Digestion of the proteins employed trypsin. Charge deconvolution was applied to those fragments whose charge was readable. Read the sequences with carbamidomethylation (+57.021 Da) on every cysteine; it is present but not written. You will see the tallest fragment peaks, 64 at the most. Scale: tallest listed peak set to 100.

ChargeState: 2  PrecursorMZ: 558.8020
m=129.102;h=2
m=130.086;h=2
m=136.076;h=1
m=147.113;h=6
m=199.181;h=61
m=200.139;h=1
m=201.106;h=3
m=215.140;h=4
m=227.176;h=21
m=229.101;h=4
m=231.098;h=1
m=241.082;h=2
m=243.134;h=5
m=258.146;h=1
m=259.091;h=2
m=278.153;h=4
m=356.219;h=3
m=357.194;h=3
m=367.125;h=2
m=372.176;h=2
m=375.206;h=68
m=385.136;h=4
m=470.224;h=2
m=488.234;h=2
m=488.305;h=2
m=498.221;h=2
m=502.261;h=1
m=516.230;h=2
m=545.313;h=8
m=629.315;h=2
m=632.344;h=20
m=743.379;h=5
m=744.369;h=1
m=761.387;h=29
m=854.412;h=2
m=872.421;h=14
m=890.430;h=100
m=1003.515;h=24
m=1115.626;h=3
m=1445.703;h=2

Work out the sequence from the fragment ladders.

In neutral form, the 2+ precursor at m/z 558.8020 has a mass of 1115.589 Da.

Reading from the C-terminal end, the y series starts at water plus a proton (19.018):
y1 147.113: +128.095 = K
y2 278.153: +131.040 = M
y3 375.206: +97.053 = P
y5 545.313: +170.107 = a gap consistent with A + V, or G + L/I
y6 632.344: +87.031 = S
y7 761.387: +129.043 = E
y8 890.430: +129.043 = E
y9 1003.515: +113.085 = L/I
From: last y ion; to: whole peptide (MH+); difference: 113.08 = L/I

b ions read from the N-terminal end; the starting point is a proton (1.007):
b2 227.176: +226.169 = tentatively L/I + L/I
b3 356.219: +129.043 = E
b 629.315: +273.096 = a gap consistent with C(+57.02) + L/I, or S + W

From b 629.315, y 545.313 and the neutral mass: 57.02 = G
From b 629.315, y 375.206 and the neutral mass: 113.08 = L/I

This spectrum was matched to LLEESGLPMK, which has a computed mass of 1115.590 Da. The ladders do not distinguish L from I.

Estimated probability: 0.99
Fragment assignments: y1 at 147.113; y2 at 278.153; y3 at 375.206; y5 at 545.313; y6 at 632.344; y7 at 761.387; y8 at 890.430; y9 at 1003.515; y9(2+) at 502.261; b2 at 227.176; b3 at 356.219; b6 at 629.315; y1-H2O at 129.102; y1-NH3 at 130.086; y3-H2O at 357.194; y7-H2O at 743.379; y8-H2O at 872.421; a2 at 199.181; internal PM-CO at 201.106; internal LE-CO at 215.140; internal PM at 229.101; internal EE-CO at 231.098; internal EE-H2O at 241.082; internal LE at 243.134; internal SGL at 258.146; internal EE at 259.091; internal LEE at 372.176